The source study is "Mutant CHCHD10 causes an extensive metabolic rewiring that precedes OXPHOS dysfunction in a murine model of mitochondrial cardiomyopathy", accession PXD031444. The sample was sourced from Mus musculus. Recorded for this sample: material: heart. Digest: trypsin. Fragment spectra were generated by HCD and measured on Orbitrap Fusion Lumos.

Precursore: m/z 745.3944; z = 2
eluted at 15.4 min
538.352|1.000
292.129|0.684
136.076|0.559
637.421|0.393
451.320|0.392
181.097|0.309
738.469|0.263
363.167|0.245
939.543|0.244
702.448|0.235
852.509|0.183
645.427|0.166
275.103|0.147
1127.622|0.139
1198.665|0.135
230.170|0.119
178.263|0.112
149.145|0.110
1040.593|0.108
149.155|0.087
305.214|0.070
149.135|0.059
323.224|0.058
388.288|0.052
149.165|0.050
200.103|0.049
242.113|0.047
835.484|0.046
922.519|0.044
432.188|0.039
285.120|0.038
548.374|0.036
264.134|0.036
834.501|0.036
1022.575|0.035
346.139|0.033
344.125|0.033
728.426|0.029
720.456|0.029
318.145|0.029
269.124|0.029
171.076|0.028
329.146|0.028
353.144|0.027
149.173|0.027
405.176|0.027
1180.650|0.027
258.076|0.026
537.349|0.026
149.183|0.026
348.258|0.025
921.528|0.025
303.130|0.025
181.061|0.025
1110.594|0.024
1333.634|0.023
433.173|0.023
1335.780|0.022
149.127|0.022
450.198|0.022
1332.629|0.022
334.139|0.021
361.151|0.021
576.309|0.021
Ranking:
#1 YQASTSNTVSK[+304.2071] (prob. 99%)
Error: -0.2 ppm
Matched intensity: 72%
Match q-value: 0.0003
Order taken from the database: Y1-Q2
Peak identities: y2 at 538.35, b2 at 292.13, immonium Y at 136.08, y3 at 637.42, y1 at 451.32, y4 at 738.47, b3 at 363.17, y6 at 939.54, y5 at 852.51, b2-NH3 at 275.10, y8 at 1127.62, y9 at 1198.67, y7 at 1040.59, cleaved tag at 305.21, internal-QA at 200.10, y5-NH3 at 835.48, y6-NH3 at 922.52, b4-H2O at 432.19, internal-TSN-H2O at 285.12, a2 at 264.13, y5-H2O at 834.50, y7-H2O at 1022.58, b3-NH3 at 346.14, y4-H2O at 720.46, y9-H2O at 1180.65, y6-H2O at 921.53, internal-TSN at 303.13, y8-NH3 at 1110.59, b4-NH3 at 433.17, b4 at 450.20